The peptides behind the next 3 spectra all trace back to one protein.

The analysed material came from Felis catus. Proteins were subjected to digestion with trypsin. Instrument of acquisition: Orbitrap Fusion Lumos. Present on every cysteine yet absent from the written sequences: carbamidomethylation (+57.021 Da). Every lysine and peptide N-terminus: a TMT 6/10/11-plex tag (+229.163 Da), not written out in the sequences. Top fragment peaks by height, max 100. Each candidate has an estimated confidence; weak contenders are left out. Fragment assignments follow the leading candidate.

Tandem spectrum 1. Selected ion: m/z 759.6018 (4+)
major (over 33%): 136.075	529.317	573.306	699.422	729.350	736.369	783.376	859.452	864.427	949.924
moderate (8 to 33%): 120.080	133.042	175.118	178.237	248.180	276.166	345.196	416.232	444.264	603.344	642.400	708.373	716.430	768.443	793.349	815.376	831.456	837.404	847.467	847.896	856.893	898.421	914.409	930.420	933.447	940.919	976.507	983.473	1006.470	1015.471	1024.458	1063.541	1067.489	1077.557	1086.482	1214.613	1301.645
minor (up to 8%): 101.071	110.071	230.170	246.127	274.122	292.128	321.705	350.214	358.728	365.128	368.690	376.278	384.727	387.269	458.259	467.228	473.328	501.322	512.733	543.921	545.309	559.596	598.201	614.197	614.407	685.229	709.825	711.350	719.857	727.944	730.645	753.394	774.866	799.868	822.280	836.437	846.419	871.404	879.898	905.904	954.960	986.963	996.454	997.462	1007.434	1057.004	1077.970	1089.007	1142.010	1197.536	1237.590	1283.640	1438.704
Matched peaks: 573.306 is b3; 736.369 is b4; 136.075 is imm(Y); 949.924 is y16(2+); 864.427 is b5; 133.042 is imm(C(cam)); 1077.557 is y9; 1024.458 is b6; 856.893 is y14(2+); 444.264 is b2; 1301.645 is y11; 603.344 is y5; 1214.613 is y10; 175.118 is y1; 914.409 is y15(2+); 847.896 is y14-H2O(2+); 1006.470 is y17(2+); 1086.482 is y18(2+); 716.430 is y6; 708.373 is a4; 976.507 is y8; 940.919 is y16-H2O(2+); 345.196 is b1; 847.467 is y7; 1438.704 is y12; 246.127 is internal-CI-CO; 1077.970 is y18-NH3(2+); 292.128 is internal-YQ; 230.170 is tag ion; 799.868 is y13(2+); 387.269 is y3; 101.071 is imm(Q); 110.071 is imm(H); 997.462 is y17-H2O(2+); 274.122 is internal-CI; 1007.434 is b6-NH3; 1283.640 is y11-H2O; 846.419 is b5-H2O; 719.857 is y12(2+); 711.350 is y12-NH3(2+); 545.309 is a3; 836.437 is a5
Call: DVEYQCIADNCHSHTEMISEVLR
Estimated confidence: 99%

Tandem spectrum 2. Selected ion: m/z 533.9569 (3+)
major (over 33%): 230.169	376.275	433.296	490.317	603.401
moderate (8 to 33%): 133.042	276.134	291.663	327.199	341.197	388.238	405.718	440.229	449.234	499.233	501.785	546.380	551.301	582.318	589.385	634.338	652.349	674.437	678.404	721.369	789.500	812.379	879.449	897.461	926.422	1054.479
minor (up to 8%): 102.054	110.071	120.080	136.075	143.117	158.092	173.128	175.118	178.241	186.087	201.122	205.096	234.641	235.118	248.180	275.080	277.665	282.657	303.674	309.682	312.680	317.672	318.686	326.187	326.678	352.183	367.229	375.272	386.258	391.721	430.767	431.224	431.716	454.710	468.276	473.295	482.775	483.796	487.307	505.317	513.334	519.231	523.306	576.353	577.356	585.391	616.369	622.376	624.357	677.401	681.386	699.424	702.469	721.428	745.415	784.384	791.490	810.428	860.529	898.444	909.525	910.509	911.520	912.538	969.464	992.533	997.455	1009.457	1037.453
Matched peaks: 433.296 is y2; 603.401 is y4; 230.169 is tag ion; 376.275 is y1; 1054.479 is b8; 551.301 is b3; 652.349 is b4; 546.380 is y3; 812.379 is b5; 926.422 is b6; 133.042 is imm(C(cam)); 388.238 is b2; 634.338 is b4-H2O; 674.437 is y5; 1037.453 is b8-NH3; 997.455 is b7; 784.384 is a5; 136.075 is imm(Y); 523.306 is a3; 624.357 is a4; 969.464 is a7; 585.391 is y4-H2O
Call: GTYTCNAGIGK
Estimated confidence: 99%

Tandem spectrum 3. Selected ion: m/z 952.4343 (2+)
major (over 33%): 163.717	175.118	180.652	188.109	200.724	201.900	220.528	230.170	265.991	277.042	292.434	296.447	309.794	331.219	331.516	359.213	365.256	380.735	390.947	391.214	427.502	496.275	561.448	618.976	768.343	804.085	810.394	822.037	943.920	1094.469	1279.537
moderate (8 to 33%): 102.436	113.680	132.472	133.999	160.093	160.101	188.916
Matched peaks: 230.170 is tag ion; 943.920 is precursor-NH3(2+); 175.118 is y1; 1279.537 is y10; 359.213 is b1; 331.219 is a1; 810.394 is b5; 768.343 is y6; 496.275 is b2; 1094.469 is y8
Call: EHEGQYYCTAFNR
Estimated confidence: 99%

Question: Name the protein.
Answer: Platelet endothelial cell adhesion molecule (PECAM1, A0ABI7ZV61).

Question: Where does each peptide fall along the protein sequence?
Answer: GTYTCNAGIGK (382-392), DVEYQCIADNCHSHTEMISEVLR (471-493), EHEGQYYCTAFNR (565-577).

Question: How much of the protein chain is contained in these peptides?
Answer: 47 of the 764 residues, or 6%.